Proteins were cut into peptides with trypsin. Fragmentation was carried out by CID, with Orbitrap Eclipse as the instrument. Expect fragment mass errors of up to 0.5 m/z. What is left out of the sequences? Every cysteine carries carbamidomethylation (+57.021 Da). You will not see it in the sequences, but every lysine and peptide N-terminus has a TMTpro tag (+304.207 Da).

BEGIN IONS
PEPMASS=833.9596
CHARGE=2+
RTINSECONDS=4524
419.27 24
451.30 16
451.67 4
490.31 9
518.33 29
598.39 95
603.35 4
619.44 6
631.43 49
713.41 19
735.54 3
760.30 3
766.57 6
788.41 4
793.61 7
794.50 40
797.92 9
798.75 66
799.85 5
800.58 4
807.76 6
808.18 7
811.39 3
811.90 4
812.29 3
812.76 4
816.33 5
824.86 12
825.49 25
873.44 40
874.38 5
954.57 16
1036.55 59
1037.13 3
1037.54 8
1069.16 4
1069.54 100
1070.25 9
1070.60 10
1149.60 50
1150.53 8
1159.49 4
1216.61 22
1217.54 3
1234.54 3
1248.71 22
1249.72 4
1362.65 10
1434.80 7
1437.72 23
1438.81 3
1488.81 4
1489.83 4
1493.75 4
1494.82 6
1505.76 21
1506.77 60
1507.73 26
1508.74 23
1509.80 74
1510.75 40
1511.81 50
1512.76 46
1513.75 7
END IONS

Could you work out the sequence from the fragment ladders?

The 2+ precursor ion, m/z 833.9596, has neutral mass 1665.905 Da.

From a start of water plus a proton (19.018), the y ions read from the C-terminal end:
y1 451.30: +432.28 = K(+304.21)
y2 598.39: +147.09 = F
y3 713.41: +115.02 = D
y4 873.44: +160.03 = C(+57.02)
y5 1036.55: +163.11 = Y
y6 1149.60: +113.05 = L/I
y7 1248.71: +99.11 = V
Remaining mass between the last y ion and MH+: 418.20 = N with the terminal +304.21

Series: b; read from: N-terminus; start: a proton (1.007):
b1 419.27: +418.26 = N with the terminal +304.21
b2 518.33: +99.06 = V
b3 631.43: +113.10 = L/I
b4 794.50: +163.07 = Y
b5 954.57: +160.07 = C(+57.02)
b6 1069.54: +114.97 = D
b7 1216.61: +147.07 = F
MH+ less water exceeds the last b ion by 432.29, corresponding to K(+304.21)

The peptide NVLYCDFK is the match, with a theoretical mass of 1665.905 Da. The mass differences alone cannot distinguish L from I.

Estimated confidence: near certain, 99%
Peak annotations: b_1 (419.27), y_1 (451.30), a_2 (490.31), b_2 (518.33), y_2 (598.39), a_3 (603.35), b_3 (631.43), y_3 (713.41), a_4 (766.57), b_4 (794.50), prec-H2O++ (824.86), y_4 (873.44), y_4 isotope (874.38), b_5 (954.57), y_5 (1036.55), b_6 (1069.54), y_6 (1149.60), y_6 isotope (1150.53), b_7 (1216.61), b_7 isotope (1217.54), y_7 (1248.71), y_7 isotope (1249.72)